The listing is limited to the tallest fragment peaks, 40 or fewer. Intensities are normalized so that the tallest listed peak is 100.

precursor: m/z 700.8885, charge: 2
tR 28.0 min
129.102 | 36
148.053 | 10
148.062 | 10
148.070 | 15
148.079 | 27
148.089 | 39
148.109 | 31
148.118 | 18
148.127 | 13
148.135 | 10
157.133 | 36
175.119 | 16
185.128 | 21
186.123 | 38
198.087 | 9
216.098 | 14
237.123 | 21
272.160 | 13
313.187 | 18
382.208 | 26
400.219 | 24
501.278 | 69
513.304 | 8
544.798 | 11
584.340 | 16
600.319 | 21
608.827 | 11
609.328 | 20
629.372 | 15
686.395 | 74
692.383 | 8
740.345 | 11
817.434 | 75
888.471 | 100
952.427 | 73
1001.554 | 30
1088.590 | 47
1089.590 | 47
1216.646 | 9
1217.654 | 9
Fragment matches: 175.119 y1 +R, 501.278 y4 +PTQ, 629.372 y5 +K, 686.395 y6 +G, 817.434 y7 +M, 888.471 y8 +A, 1001.554 y9 +L, 1088.590 y10 +S, 544.798 y10++, 1216.646 y11 +Q, 608.827 y11++, 185.128 b2 +AL, 313.187 b3 +Q, 400.219 b4 +S, 513.304 b5 +L, 584.340 b6 +A, 600.319 y11-NH3++, 382.208 b4-H2O, 157.133 a2, 186.123 internal GK, 198.087 internal QS-H2O, 216.098 internal QS, 272.160 internal SLA, 1089.590 y10 isotope, 1217.654 y11 isotope
Plausible peptides: {"ALQSLAMGKPTQR": "99%"}
PTMs: none; Formula: C59H105N19O18S; Precursor error: +1.3 ppm; Precursor neutral mass: 1399.762 Da

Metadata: The peptides result from digestion with trypsin. Spectra were acquired on Orbitrap Fusion.